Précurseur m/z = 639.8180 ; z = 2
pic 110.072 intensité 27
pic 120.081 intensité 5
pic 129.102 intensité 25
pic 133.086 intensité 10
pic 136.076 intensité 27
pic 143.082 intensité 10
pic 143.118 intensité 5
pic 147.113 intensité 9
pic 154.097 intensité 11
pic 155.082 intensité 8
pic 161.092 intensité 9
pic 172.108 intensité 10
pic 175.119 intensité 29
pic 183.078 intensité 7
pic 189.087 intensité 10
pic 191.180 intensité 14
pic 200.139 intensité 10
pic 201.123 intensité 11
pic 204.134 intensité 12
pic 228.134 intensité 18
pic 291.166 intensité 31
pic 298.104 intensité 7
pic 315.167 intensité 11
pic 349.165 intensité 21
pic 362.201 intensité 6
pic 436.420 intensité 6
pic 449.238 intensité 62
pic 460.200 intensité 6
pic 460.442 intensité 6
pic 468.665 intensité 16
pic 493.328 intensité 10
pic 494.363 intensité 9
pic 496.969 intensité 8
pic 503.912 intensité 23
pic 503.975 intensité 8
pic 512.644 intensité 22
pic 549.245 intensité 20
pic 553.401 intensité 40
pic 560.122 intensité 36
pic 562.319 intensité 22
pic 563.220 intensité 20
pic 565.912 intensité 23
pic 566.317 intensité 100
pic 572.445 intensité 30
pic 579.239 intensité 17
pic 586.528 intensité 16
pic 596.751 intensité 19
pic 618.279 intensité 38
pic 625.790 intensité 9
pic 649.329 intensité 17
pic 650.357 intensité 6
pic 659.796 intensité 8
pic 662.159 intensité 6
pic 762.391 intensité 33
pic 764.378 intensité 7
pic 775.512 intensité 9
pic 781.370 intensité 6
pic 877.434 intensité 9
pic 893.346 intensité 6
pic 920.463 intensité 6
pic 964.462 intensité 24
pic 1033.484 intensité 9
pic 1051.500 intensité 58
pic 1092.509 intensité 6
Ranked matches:
#1 GGISSNNSISASGK (prob. 0.99)
PTMs: none | Molecular formula: C50H87N17O22 | Calculated monoisotopic mass: 1277.6212 Da | Backbone bonds with an ion: 9 of 13 | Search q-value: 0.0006 | Neutral mass: 1277.621 Da
What each peak is:
ion	m/z
y5	449.238
y11	1051.500
y3	291.166
y1-H2O	129.102
y10	964.462
y6	562.319
b3	228.134
y2	204.134
b4	315.167
a3	200.139
y1	147.113
y11-H2O	1033.484
y9	877.434
y4	362.201

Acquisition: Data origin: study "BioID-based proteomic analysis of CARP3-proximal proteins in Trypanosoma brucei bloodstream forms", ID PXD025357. Organism of origin: Trypanosoma brucei. Sample conditions: material: cells; time: bloodstream form. Cleaved with trypsin. The mass spectrometer used for acquisition was Q Exactive. The peak lists were processed by MaxQuant, which moves fragments of known charge to their 1+ m/z.